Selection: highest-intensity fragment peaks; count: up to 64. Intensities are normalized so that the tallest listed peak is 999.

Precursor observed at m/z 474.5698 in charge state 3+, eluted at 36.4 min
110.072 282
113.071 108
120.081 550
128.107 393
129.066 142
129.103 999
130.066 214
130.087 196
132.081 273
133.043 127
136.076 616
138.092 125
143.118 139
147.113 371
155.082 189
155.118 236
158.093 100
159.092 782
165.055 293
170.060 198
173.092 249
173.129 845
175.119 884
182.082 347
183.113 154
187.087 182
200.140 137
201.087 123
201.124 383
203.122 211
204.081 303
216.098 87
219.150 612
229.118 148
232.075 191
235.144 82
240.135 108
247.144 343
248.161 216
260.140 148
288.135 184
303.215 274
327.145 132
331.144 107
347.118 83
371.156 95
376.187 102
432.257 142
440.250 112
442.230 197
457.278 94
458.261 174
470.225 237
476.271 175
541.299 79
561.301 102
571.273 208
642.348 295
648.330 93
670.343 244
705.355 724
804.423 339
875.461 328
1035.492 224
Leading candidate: VTWC(cam)AVGSEEKR (99%)
Calculated monoisotopic mass: 1420.6769 Da
Precursor error: +7.5 ppm
Intensity explained: 33%
Bonds covered: 10 of 11
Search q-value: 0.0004
From protein: Lactotransferrin (Ltf, P08071)
Location: 363-374
Neutral mass: 1420.688 Da
Order not shown by the fragments: V1-T2
Peak annotations: 133.043 imm C(cam) | 158.093 y1-NH3 | 159.092 imm W | 173.129 a2 | 175.119 y1 | 183.113 b2-H2O | 201.124 b2 | 303.215 y2 | 331.144 C(cam)AV internal | 432.257 y3 | 561.301 y4 | 648.330 y5 | 705.355 y6 | 804.423 y7 | 875.461 y8 | 1035.492 y9

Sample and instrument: Derived from Mus musculus. Conditions of this sample: strain: C57BL/6J; material: isolated lung alveolar type 2 cells; genotype: wild type (WT/CreERT). The peptides come from proteins digested with trypsin. These are HCD spectra acquired on Q Exactive HF.